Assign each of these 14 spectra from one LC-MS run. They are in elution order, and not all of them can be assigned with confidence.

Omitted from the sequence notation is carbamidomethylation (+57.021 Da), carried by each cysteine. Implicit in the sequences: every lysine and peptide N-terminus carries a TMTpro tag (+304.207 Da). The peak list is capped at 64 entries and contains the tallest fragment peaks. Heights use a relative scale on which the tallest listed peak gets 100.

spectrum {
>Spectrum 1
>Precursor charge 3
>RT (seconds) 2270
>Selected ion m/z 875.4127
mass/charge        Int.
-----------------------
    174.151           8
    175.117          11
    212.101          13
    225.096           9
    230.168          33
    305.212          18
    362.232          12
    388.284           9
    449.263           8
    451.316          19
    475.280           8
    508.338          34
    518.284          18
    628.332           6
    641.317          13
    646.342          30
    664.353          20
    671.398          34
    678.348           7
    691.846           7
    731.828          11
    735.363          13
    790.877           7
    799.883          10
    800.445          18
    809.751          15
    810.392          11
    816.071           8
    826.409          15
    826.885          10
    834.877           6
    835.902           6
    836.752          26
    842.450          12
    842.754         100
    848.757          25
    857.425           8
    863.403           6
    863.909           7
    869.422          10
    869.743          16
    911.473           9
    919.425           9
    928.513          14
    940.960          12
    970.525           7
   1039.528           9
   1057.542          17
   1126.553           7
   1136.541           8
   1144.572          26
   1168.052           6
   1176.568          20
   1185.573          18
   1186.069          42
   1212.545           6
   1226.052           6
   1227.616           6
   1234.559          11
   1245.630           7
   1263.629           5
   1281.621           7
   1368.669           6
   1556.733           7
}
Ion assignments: prec-H3PO4^3+ 842.754, y3 671.398, y2 508.338, b4-H3PO4 646.342, y7 1144.572, y1 451.316, b3-H3PO4 518.284, tag ion 305.212, y4 800.445, y6 1057.542, prec-NH3^3+ 869.743, y12-H2O^2+ 826.409, y5 928.513, internal PN 212.101, y8^2+ 641.317, y10^2+ 735.363, y14^2+ 940.960, b1 362.232, b11-H2O^2+ 731.828, prec-H2O^3+ 869.422, b13-H3PO4^2+ 799.883, y5-NH3 911.473, y6-H2O 1039.528, internal SH 225.096, b6-H3PO4 857.425, b2 449.263, b14-H3PO4^2+ 863.909, y8 1281.621, y7-H2O 1126.553, b11-H3PO4^2+ 691.846, b10-H3PO4 1245.630, b7-H3PO4 970.525, y11 1556.733, y9 1368.669, y8-H2O 1263.629
Candidate: GSS[+79.9663]QPNLSTSHSEQEYGK [0.90]
Modified residues: phosphorylation on S3
Calculated mass: 2623.2412 Da
Share of listed intensity explained: 60%
Species: Homo sapiens
Observed mass: 2623.216 Da

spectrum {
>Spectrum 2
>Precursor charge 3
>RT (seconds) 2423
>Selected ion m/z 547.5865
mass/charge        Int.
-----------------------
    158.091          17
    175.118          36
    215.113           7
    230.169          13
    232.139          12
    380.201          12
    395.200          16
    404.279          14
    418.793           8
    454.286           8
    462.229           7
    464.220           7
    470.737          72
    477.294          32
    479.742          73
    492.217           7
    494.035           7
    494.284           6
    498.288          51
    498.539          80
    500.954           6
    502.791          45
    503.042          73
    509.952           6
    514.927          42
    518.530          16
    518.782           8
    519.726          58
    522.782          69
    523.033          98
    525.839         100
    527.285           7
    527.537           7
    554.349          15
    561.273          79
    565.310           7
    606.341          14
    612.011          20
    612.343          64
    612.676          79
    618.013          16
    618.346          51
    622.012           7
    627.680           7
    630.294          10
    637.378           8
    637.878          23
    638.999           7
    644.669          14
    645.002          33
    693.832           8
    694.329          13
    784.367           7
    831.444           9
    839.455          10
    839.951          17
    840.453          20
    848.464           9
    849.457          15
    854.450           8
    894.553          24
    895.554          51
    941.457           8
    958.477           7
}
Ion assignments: b6^2+ 479.742, b6-H2O^2+ 470.737, y4-H2O 498.288, prec-H3PO4^3+ 514.927, y1 175.118, y1-NH3 158.091, b3 630.294, b6-NH3 941.457, b5-H2O 784.367, b6 958.477
Candidate: S[+79.9663]TGATRS[+79.9663]NRAR [0.40] or S[+79.9663]T[+79.9663]GATRSNRAR [0.25] or S[+79.9663]TGAT[+79.9663]RSNRAR [0.10] or ST[+79.9663]GATRS[+79.9663]NRAR [0.10]
The site of the modification is ambiguous.
Species: Homo sapiens
Observed mass: 1639.738 Da

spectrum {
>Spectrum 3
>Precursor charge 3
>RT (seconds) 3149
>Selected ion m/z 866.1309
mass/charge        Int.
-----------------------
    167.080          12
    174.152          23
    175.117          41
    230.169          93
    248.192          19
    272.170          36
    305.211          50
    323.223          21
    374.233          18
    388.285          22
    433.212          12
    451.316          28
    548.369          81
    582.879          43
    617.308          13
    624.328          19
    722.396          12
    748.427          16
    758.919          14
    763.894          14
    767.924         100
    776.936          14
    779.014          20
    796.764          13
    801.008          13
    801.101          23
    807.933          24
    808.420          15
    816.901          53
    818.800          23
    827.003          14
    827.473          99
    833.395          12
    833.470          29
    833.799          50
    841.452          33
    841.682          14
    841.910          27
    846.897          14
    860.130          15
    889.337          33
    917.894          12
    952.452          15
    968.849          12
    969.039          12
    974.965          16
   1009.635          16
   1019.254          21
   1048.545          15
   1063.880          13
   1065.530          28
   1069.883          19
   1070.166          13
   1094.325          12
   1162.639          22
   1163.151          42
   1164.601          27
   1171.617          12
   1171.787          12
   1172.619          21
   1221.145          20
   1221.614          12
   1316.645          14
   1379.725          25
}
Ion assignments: y2 548.369, tag ion 305.211, prec-H3PO4^3+ isotope 833.799, y5^2+ 582.879, prec-H3PO4^3+ 833.470, y1 451.316, b7 1065.530, b8 1164.601, b6 952.452, prec-H2O^3+ 860.130
Candidate: SESQESLVTS[+79.9663]PSKPK [0.80] or SESQESLVT[+79.9663]SPSKPK [0.10]
The site of the modification is ambiguous.
Species: Homo sapiens
Observed mass: 2595.371 Da

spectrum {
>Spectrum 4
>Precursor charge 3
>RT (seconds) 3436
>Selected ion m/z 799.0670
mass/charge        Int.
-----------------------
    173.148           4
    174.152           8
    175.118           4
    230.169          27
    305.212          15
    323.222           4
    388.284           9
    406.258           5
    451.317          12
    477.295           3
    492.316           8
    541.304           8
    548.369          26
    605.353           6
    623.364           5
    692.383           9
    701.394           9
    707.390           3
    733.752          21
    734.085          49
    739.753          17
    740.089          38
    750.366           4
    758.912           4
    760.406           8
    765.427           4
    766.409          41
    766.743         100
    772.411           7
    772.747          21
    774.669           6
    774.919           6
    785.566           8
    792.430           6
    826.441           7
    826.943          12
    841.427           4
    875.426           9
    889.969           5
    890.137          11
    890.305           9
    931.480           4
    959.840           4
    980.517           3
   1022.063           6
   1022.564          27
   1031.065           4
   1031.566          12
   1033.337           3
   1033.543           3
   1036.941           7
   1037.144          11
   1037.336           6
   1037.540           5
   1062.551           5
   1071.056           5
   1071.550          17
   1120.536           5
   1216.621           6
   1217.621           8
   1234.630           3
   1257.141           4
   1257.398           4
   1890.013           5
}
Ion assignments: prec-H3PO4^3+ isotope 766.743, prec-H3PO4^3+ 766.409, y2 548.369, tag ion 305.212, y1 451.317, b4 692.383, b14-H3PO4^2+ 875.426, y6^2+ 541.304, y6-H3PO4^2+ 492.316, b10-H3PO4 isotope 1217.621, b5-NH3 772.411, b3 605.353, b10-H3PO4 1216.621, b1 406.258, b2 477.295
Candidate: TAQSPAMVGS[+79.9663]PIRS[+79.9663]PK [0.80] or TAQS[+79.9663]PAMVGSPIRS[+79.9663]PK [0.05]
The site of the modification is ambiguous.
Species: Homo sapiens
Observed mass: 2394.179 Da

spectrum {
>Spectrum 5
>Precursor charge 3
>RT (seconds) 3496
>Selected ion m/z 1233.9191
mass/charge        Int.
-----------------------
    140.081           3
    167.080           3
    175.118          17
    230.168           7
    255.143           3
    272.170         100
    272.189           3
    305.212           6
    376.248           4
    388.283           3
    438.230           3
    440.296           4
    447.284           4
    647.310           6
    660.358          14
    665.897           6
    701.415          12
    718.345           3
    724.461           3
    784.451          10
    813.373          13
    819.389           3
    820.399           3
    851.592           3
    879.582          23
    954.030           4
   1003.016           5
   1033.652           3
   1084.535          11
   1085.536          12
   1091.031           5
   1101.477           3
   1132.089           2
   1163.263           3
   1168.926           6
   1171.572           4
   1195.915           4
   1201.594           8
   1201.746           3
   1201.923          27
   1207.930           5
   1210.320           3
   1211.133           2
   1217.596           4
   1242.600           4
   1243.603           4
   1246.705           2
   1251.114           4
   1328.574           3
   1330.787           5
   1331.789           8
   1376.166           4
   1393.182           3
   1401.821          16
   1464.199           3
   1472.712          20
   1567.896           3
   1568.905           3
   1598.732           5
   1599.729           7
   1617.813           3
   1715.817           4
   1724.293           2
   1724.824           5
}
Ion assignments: y2 272.170, b3 879.582, y1 175.118, b9 1401.821, b9^2+ 701.415, y10 isotope 1085.536, y10 1084.535, b11-H3PO4^2+ 784.451, b8 isotope 1331.789, y16 isotope 1599.729, y5 647.310, b8^2+ 665.897, tag ion 305.212, b8 1330.787, b16-H2O^2+ 1091.031, y16 1598.732, b2 447.284, y11 1171.572, b1 376.248, b3^2+ 440.296, y12 isotope 1243.603, y12 1242.600, b5 1033.652, y6 718.345, y2-NH3 255.143, b11-H3PO4 isotope 1568.905, internal PPATA 438.230, a3 851.592, b7 1201.746, b11-H3PO4 1567.896, y7 819.389
Candidate: AAKPGPAEAPS[+79.9663]PTAS[+79.9663]PSGDASPPATAPYDPR [0.90] or AAKPGPAEAPS[+79.9663]PT[+79.9663]ASPSGDASPPATAPYDPR [0.05]
The site of the modification is ambiguous.
Modified residues: phosphorylation on S11 and phosphorylation on S15
Calculated mass: 3698.7516 Da
Share of listed intensity explained: 62%
Species: Homo sapiens
Observed mass: 3698.735 Da

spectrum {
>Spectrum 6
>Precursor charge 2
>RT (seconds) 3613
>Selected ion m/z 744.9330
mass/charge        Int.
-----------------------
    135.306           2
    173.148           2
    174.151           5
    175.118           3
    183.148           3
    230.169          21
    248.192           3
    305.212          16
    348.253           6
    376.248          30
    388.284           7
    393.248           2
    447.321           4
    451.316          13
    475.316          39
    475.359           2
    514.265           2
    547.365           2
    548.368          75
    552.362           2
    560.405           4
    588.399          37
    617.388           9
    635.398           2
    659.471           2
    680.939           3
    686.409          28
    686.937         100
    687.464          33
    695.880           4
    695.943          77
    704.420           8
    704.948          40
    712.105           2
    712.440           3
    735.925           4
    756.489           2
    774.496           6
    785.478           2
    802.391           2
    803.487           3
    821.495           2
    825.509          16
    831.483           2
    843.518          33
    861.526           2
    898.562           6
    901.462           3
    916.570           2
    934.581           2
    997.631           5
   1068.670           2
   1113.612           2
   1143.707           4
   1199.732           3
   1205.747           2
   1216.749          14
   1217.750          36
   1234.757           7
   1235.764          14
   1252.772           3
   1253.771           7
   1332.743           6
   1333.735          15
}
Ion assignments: prec-H3PO4^2+ 695.943, y2 548.368, b2 475.316, b3 588.399, b6-H3PO4 843.518, b4 687.464, b1 376.248, tag ion 305.212, y1 451.316, y3-H3PO4 617.388, y4-H3PO4 704.420, a1 348.253, b5 774.496, a2 447.321, prec-H2O^2+ 735.925, a3 560.405, y5-H3PO4 803.487, y5 901.462, y6-H3PO4 916.570, a4 659.471, y4 802.391, b5-H2O 756.489, y7 1113.612
Candidate: AVIVSS[+79.9663]PK [0.95] or AVIVS[+79.9663]SPK [0.05]
The site of the modification is ambiguous.
Modified residues: phosphorylation on S6
Calculated mass: 1487.8610 Da
Share of listed intensity explained: 52%
Species: Homo sapiens
Observed mass: 1487.851 Da

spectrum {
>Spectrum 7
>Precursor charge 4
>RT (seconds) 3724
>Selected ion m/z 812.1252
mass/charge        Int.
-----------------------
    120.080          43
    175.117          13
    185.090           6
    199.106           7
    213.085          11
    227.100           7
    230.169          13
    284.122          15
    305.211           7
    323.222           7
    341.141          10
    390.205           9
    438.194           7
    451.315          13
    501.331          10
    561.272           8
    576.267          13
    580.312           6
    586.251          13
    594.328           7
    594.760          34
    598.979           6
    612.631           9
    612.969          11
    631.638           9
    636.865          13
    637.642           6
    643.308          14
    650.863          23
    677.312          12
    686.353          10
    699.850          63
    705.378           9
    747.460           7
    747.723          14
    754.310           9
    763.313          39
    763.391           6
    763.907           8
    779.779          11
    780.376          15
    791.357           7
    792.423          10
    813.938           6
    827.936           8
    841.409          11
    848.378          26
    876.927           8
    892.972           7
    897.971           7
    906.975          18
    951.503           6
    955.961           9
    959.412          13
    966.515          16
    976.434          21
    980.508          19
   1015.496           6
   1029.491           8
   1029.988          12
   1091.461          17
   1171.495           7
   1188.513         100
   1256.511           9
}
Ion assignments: y11 1188.513, b9^2+ 699.850, imm(F) 120.080, y11^2+ 594.760, y8 848.378, b9-H3PO4^2+ 650.863, y9 976.434, b16-H3PO4^2+ 980.508, b15-H3PO4^2+ 906.975, y10 1091.461, internal PEG 284.122, b8^2+ 643.308, y9-NH3 959.412, y1 175.117, y11-NH3^2+ 586.251, y5 576.267, b16^2+ isotope 1029.988, y6 677.312, internal PD 213.085, b12^2+ 841.409, internal PDQ 341.141, b12-H3PO4^2+ 792.423, b3 705.378, y3 390.205, b15^2+ 955.961, b13-H3PO4^2+ 827.936, b13^2+ 876.927, b12^3+ 561.272, b16^2+ 1029.491, b11-H3PO4^2+ 763.907, y7 791.357, y11-NH3 1171.495, internal PE-CO 199.106, tag ion 305.211, internal PE 227.100, internal PD-CO 185.090, b15^3+ 637.642
Candidate: REDS[+79.9663]RGSLIPEGATGFPDQGNTGENTR [0.80] or REDSRGS[+79.9663]LIPEGATGFPDQGNTGENTR [0.15]
The site of the modification is ambiguous.
Species: Homo sapiens
Observed mass: 3244.472 Da

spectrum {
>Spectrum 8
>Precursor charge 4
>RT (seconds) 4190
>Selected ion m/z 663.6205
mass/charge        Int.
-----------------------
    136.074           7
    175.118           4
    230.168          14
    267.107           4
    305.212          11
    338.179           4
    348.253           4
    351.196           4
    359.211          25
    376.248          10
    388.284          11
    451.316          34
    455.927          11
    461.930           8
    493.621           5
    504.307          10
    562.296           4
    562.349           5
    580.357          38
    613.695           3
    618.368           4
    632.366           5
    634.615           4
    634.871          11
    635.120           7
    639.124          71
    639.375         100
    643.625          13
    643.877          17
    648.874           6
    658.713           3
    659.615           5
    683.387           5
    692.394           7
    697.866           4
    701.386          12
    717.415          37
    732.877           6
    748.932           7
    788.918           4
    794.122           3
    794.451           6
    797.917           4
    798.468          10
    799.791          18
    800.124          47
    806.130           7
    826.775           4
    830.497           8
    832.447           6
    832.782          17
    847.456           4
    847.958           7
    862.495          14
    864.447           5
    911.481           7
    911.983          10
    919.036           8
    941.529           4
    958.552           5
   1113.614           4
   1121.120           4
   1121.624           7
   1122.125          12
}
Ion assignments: prec-H3PO4^4+ isotope 639.375, prec-H3PO4^4+ 639.124, y2 580.357, y3 717.415, y1 451.316, y3^2+ 359.211, b10-H3PO4^2+ 862.495, b4-H3PO4 701.386, tag ion 305.212, b1 376.248, b2 504.307, b9-H3PO4^2+ 798.468, b10^2+ isotope 911.983, b11-H3PO4^2+ 919.036, y4 830.497, b9^2+ isotope 847.958, b10^2+ 911.481, b8-H3PO4^2+ 748.932, b7-H3PO4^2+ 692.394, imm(Y) 136.074, b7-NH3^2+ 732.877, b6-H3PO4^2+ 648.874, y2-H2O 562.349, b3 632.366, y5 958.552, b5-H3PO4 864.447, b8-H2O^2+ 788.918, b9^2+ 847.456, y5-NH3 941.529, y10^3+ 618.368, internal HE 267.107, a1 348.253, b6^2+ 697.866, b8^2+ 797.917
Candidate: AQQS[+79.9663]YKSLVQIHEK [0.98]
Modified residues: phosphorylation on S4
Calculated mass: 2650.4665 Da
Share of listed intensity explained: 65%
Observed mass: 2650.453 Da

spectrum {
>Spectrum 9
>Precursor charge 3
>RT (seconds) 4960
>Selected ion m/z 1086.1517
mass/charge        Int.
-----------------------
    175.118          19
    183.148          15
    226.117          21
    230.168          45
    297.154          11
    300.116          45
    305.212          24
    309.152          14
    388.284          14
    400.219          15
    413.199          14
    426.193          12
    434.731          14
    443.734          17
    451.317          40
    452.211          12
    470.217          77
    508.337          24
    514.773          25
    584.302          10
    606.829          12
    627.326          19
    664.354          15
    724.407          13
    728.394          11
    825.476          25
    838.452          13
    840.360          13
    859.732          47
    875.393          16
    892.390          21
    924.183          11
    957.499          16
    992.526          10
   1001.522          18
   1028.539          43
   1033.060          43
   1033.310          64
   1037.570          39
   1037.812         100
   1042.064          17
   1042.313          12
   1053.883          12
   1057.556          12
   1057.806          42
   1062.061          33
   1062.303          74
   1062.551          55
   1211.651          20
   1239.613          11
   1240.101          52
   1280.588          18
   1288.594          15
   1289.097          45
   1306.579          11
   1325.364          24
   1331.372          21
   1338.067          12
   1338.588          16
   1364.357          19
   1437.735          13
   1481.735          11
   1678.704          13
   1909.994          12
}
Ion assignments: b8 1028.539, b8^2+ 514.773, tag ion 305.212, y1 175.118, b10^2+ 627.326, b6^2+ 443.734, b7 957.499, b5^2+ 400.219, b6-H2O^2+ 434.731, b4 728.394
Candidate: QSHAASAAPQASSPPDYTM[+15.9949]AWAEY[+79.9663]YR [0.25] or QSHAASAAPQASS[+79.9663]PPDYTM[+15.9949]AWAEYYR [0.25] or QSHAASAAPQASSPPDYTM[+15.9949]AWAEYY[+79.9663]R [0.20] or QSHAASAAPQASSPPDY[+79.9663]TM[+15.9949]AWAEYYR [0.15]
The site of the modification is ambiguous.
Species: Homo sapiens
Observed mass: 3255.433 Da

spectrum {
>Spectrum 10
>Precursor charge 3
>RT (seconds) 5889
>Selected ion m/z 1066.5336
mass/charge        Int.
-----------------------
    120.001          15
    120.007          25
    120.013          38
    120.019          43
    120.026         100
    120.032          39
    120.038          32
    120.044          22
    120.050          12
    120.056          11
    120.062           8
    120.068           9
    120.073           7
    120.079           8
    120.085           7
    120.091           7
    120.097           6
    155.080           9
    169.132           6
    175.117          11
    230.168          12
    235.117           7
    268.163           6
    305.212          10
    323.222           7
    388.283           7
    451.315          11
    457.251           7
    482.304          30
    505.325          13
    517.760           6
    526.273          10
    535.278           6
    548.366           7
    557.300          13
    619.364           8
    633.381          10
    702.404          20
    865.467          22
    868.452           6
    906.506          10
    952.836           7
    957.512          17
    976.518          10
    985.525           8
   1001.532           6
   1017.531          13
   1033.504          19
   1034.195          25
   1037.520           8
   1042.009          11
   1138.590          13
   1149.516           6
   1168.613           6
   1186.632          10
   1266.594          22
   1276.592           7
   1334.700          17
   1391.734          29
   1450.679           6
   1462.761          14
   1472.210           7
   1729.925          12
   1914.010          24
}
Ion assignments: y4 482.304, y13 1391.734, y19 1914.010, y17^2+ 865.467, b9-H2O 1266.594, b4-H3PO4 702.404, y19^2+ 957.512, y12 1334.700, y14 1462.761, b2 505.325, y10 1138.590, y17 1729.925, y1 175.117, b3 633.381, b9-H3PO4 1186.632, tag ion 305.212, y8 906.506, y5 619.364, b11-H2O 1450.679, internal PGL 268.163
Candidate: TVQS[+79.9663]PNSSVPSPGLAGPVTMTSVHPPIR [0.90]
Modified residues: phosphorylation on S4
Calculated mass: 3196.6276 Da
Share of listed intensity explained: 32%
Observed mass: 3196.579 Da

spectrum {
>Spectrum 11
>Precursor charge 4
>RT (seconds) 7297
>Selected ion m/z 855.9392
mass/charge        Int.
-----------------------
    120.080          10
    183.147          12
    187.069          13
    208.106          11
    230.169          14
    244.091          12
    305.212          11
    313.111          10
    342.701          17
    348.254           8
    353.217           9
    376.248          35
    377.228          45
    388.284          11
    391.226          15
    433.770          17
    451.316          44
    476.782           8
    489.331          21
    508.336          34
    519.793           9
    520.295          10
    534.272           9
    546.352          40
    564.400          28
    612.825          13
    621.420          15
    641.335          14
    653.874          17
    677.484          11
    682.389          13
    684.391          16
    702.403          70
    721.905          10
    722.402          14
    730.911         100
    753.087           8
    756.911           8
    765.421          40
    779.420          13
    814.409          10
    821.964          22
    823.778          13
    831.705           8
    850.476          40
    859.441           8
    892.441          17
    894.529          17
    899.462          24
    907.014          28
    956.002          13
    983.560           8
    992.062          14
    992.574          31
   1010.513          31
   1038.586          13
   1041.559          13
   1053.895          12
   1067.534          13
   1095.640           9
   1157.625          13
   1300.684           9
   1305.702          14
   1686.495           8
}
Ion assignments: y11^2+ 730.911, b5-H3PO4 702.403, y1 451.316, b3 546.352, y14-H3PO4^2+ 850.476, y12-H3PO4^2+ 765.421, b1 376.248, b7 1010.513, y2 564.400, y15-H3PO4^2+ 907.014, y14^2+ 899.462, y13-H3PO4^2+ 821.964, b2 489.331, y9^2+ 653.874, y17-H3PO4^2+ 992.062, y11-NH3^2+ 722.402, y10^2+ 682.389, b8 1067.534, internal GE 187.069, y15^2+ 956.002, internal GEG 244.091, tag ion 305.212, y3 677.484, y11-H2O^2+ 721.905, y12^2+ 814.409, y7 1095.640, a1 348.254
Candidate: AIGSS[+79.9663]PLGSGEGLLGLS[+79.9663]PGPNGHSHLLK [0.85] or AIGS[+79.9663]SPLGSGEGLLGLS[+79.9663]PGPNGHSHLLK [0.10]
The site of the modification is ambiguous.
Modified residues: phosphorylation on S5 and phosphorylation on S17
Calculated mass: 3419.7501 Da
Share of listed intensity explained: 57%
Species: Homo sapiens
Observed mass: 3419.728 Da

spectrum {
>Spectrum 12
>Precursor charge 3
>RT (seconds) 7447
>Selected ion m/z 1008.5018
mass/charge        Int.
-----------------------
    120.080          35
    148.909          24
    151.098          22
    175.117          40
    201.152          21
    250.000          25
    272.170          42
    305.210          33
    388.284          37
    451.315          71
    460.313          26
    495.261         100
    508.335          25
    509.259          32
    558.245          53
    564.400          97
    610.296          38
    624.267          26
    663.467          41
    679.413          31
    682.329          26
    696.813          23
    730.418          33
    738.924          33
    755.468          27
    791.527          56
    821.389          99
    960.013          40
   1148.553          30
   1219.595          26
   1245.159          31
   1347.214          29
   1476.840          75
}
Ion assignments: b6-H3PO4 821.389, y2 564.400, y11 1476.840, y1 451.315, y4 791.527, y3 663.467, y11^2+ 738.924, tag ion 305.210, y11-NH3^2+ 730.418, b9-H3PO4 1148.553, b10-H3PO4 1219.595
Candidate: STSDGS[+79.9663]PVMAVMPGTTDTIQVLK [0.65] or STS[+79.9663]DGSPVMAVMPGTTDTIQVLK [0.10] or S[+79.9663]TSDGSPVMAVMPGTTDTIQVLK [0.10]
The site of the modification is ambiguous.
Species: Homo sapiens
Observed mass: 3022.484 Da

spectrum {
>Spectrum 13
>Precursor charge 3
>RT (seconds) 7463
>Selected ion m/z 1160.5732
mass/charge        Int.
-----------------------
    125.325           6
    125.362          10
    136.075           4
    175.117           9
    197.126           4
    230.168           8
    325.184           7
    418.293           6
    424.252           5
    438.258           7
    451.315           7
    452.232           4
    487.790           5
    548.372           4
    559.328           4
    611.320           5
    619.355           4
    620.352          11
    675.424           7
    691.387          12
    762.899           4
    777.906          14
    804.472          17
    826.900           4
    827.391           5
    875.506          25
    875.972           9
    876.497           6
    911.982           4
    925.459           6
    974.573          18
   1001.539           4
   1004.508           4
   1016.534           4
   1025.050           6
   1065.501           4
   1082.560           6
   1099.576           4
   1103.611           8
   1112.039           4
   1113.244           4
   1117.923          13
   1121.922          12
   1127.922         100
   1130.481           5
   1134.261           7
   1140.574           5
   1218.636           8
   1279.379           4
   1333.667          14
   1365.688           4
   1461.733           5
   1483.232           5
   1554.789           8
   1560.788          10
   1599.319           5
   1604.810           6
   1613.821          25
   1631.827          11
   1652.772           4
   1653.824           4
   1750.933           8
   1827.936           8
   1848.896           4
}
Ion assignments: prec-H3PO4^3+ 1127.922, b6 875.506, b13-H2O 1613.821, b7 974.573, b5 804.472, y14-H3PO4^2+ 777.906, b10 1333.667, b4 691.387, b13 1631.827, b3 620.352, b12 1560.788, y16-H3PO4^2+ 875.972, y1 175.117, b8 1103.611, b9 1218.636, y16-H3PO4 1750.933, y14-H3PO4 1554.789, b15 1827.936, internal PLN 325.184, y20-H3PO4^2+ 1082.560, y19-H3PO4^2+ 1025.050, b1 418.293, b11 1461.733, internal VPLN 424.252, y9 1130.481, y14 1652.772, internal PV 197.126, y16 1848.896, y4 559.328, y14^2+ 826.900, y8-H3PO4^2+ 452.232
Candidate: LSDALAVEDDQVAPVPLNVVETS[+79.9663]SSVRER [0.35] or LSDALAVEDDQVAPVPLNVVETSSS[+79.9663]VRER [0.25] or LSDALAVEDDQVAPVPLNVVETSS[+79.9663]SVRER [0.25] or LSDALAVEDDQVAPVPLNVVET[+79.9663]SSSVRER [0.10]
The site of the modification is ambiguous.
Species: Homo sapiens
Observed mass: 3478.698 Da

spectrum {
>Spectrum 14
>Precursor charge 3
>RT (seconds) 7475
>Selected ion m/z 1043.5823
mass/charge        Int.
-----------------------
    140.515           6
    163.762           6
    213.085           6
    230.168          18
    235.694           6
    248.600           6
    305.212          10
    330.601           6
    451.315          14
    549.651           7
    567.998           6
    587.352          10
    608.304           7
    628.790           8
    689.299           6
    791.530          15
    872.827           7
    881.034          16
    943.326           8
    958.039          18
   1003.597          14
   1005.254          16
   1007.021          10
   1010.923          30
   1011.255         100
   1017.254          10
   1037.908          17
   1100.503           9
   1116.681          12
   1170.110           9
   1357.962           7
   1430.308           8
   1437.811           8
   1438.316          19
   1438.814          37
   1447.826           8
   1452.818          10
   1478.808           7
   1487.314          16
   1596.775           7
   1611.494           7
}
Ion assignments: prec-H3PO4^3+ isotope 1011.255, prec-H3PO4^3+ 1010.923, b13-H3PO4^2+ 958.039, prec-NH3^3+ 1037.908, y10^2+ 881.034, y4 791.530, y6 1003.597, y1 451.315, y7 1116.681, tag ion 305.212, b3-H2O 587.352, b13^2+ 1007.021
Candidate: RGSS[+79.9663]PGSLEIPKDLPDILNK [0.45] or RGS[+79.9663]SPGSLEIPKDLPDILNK [0.30] or RGSSPGS[+79.9663]LEIPKDLPDILNK [0.15]
The site of the modification is ambiguous.
Observed mass: 3127.725 Da

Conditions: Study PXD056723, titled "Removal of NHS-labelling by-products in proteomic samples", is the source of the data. The study covers Homo sapiens and Bos taurus. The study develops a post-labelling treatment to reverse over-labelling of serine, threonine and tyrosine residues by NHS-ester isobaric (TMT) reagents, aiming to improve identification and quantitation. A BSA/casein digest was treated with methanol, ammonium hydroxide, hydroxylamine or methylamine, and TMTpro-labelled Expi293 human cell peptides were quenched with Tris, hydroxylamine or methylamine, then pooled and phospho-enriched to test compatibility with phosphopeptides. The sample: strain: Expi293; material: cell line tryptic peptides; treatment: pooled quench conditions; extract: phosphopeptide enriched (Zr IMAC); pooled channels: Tris, hydroxylamine, methylamine quench. Peptides were produced with trypsin as the protease. Mass spectrometer: Orbitrap Ascend. Fragmentation method: HCD.